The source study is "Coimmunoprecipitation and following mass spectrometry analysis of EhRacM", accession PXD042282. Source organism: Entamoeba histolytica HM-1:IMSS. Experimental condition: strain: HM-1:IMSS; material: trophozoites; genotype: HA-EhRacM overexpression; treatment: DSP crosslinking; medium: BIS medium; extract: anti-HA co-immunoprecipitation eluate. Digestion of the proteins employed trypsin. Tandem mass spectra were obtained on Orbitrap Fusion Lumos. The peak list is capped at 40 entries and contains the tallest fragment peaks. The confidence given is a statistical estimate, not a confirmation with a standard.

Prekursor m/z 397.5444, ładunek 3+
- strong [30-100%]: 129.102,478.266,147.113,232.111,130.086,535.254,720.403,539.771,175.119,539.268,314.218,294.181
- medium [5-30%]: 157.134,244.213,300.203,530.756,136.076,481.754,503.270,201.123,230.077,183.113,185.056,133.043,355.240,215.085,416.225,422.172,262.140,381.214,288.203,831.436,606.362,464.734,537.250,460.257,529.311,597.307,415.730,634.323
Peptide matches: {"LDNQNKPSFK": "99%"}
Precursor error: +1.9 ppm
Cleavages seen: 8 of 9
Observed mass: 1189.611 Da
Stretches of unproven order: N3-Q4
Assigned peaks: y1+ = 147.11 | y2+ = 294.18 | y3+ = 381.21 | y4+ = 478.27 | y5+ = 606.36 | y6+ = 720.40 | y8++ = 481.75 | y9++ = 539.27 | y1-H2O+ = 129.10 | y1-NH3+ = 130.09 | y4-H2O+ = 460.26 | y7-NH3+ = 831.44 | y7-H2O++ = 415.73 | y7-NH3++ = 416.23 | y9-NH3++ = 530.76 | a2+ = 201.12 | DN internal = 230.08 | y9++ iso1 = 539.77